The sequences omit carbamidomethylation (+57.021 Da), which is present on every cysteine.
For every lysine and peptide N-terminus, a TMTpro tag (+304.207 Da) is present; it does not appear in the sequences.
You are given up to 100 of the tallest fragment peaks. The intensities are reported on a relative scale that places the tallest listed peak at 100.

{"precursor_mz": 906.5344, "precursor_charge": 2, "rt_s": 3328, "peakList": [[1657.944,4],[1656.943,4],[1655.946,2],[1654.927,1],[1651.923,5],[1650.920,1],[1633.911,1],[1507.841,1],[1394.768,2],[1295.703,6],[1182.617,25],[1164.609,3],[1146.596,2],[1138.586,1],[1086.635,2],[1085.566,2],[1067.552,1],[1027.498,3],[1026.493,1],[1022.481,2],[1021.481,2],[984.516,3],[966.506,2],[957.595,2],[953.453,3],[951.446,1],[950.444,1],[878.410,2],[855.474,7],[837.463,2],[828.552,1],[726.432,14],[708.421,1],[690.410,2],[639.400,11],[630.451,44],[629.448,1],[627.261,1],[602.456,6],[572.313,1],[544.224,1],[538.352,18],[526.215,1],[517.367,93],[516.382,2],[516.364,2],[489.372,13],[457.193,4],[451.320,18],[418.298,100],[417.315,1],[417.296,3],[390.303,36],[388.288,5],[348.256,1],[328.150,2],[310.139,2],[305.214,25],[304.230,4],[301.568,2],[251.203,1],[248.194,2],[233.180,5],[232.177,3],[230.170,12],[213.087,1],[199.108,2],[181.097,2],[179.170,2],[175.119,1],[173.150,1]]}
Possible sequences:
1. LVLPTEESTSK	99%
Modified residues: only the fixed ones
Chemical formula: C68[13C]14H140N14[15N]4O26
Theoretical neutral mass: 1811.0537 Da
Explained intensity: 83%
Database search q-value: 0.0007
Precursor neutral mass: 1811.054 Da
Order not shown by the fragments: none
Assignments: y1 +K = 451.320, y2 +S = 538.352, y3 +T = 639.400, y4 +S = 726.432, y5 +E = 855.474, y6 +E = 984.516, y7 +T = 1085.566, y8 +P = 1182.617, y9 +L = 1295.703, y10 +V = 1394.768, b1 +L = 418.298, b2 +V = 517.367, b3 +L = 630.451, b5 +PT = 828.552, b6 +E = 957.595, b7 +E = 1086.635, y4-H2O = 708.421, y5-H2O = 837.463, y6-H2O = 966.506, y7-H2O = 1067.552, y8-H2O = 1164.609, a1 = 390.303, a2 = 489.372, a3 = 602.456, int. PT-H2O = 181.097, int. PT = 199.108, int. PTE-H2O = 310.139, int. PTE = 328.150, int. PTEE = 457.193, int. PTEES = 544.224, cleaved tag = 305.214

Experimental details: Sample organism: Rattus norvegicus. Protease used: trypsin. Mass spectrometer: Orbitrap Fusion. Fragmentation method: HCD.